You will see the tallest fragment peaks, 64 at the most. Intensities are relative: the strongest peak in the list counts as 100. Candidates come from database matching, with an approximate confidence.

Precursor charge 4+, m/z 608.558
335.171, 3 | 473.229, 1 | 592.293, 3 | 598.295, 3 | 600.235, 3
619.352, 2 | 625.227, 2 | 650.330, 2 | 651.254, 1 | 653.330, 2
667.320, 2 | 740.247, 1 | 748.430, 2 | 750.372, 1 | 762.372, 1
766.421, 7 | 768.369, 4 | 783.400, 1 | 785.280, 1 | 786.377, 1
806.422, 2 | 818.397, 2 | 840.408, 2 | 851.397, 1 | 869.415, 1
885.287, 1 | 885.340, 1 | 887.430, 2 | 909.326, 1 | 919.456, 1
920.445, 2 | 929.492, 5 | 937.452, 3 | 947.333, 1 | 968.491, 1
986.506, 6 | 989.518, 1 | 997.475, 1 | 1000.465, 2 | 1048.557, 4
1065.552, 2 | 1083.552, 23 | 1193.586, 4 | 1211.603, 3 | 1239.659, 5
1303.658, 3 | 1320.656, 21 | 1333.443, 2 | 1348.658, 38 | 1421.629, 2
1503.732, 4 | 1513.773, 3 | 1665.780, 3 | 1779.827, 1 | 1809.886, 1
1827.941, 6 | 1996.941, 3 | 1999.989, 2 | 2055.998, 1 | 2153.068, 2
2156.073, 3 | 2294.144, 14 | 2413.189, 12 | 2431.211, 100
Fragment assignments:
ion	m/z
y3	335.17
y6	619.35
y7	766.42
y8	929.49
y9	986.51
y10	1083.55
y15^2+	887.43
y19	2294.14
b7	920.45
b8	1048.56
b9	1211.60
b10	1348.66
b13	1665.78
b19^3+	762.37
b9-H2O	1193.59
a10	1320.66
prec	2431.21
internal PGYFGK	650.33
Putative peptide: HHRINFDKYHPGYFGKVGMK
Estimated confidence: almost certain, 99%
Modified residues: none
Elemental formula: C113H163N33O26S
Monoisotopic mass: 2430.2168 Da
Intensity explained: 69%
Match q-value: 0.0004
Species: Homo sapiens
Order not fixed by the main ion series: H2-N5, F6-D7, G15-V17, G18-M19

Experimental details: Sampled organism(s): Homo sapiens. Sample details: material: pleural effusion cells; clinical group: epithelioid malignant pleural mesothelioma; extract: HLA class I peptides (W6/32 immunoprecipitation). The analysis was done without digesting the sample with a protease. Instrument for these spectra: Bruker Daltonics timsTOF series.